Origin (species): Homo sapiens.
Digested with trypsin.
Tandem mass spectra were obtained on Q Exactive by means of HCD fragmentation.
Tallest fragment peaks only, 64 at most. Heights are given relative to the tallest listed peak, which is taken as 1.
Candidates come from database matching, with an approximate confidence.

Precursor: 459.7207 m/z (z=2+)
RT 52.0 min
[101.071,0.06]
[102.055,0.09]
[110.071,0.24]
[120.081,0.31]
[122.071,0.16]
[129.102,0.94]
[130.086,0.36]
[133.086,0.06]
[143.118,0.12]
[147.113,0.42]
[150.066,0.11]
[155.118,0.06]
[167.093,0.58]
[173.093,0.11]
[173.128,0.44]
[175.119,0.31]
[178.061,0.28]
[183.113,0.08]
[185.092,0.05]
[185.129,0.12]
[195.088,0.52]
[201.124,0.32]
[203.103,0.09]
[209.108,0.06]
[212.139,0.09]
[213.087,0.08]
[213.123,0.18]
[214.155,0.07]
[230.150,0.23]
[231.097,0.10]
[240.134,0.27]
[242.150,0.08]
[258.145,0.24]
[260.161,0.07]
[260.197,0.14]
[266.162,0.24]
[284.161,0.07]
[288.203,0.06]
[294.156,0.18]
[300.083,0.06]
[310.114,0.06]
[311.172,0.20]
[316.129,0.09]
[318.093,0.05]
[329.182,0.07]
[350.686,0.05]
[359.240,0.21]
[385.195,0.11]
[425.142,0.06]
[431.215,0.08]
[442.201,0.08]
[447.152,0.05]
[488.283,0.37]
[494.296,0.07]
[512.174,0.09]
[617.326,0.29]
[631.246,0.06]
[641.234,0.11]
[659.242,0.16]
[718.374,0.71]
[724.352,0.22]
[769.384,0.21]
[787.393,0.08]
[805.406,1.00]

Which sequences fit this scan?
GHDDSFLK
How sure: firm, 99%
Alternatives: nothing close

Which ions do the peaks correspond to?
147.113: y1
260.197: y2
494.296: y4
724.352: y6
195.088: b2
310.114: b3
425.142: b4
512.174: b5
659.242: b6
129.102: y1-H2O
130.086: y1-NH3
641.234: b6-H2O
167.093: a2
631.246: a6
300.083: internal DDS-H2O
318.093: internal DDS
110.071: imm(H)
120.081: imm(F)

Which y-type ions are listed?
y1, y2, y4 and y6.

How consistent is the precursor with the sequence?
The expected m/z is 459.7194, making the error +2.8 ppm.

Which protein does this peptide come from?
Alpha-2-macroglobulin-like protein 1 (A2ML1, A8K2U0), residues 365 to 372.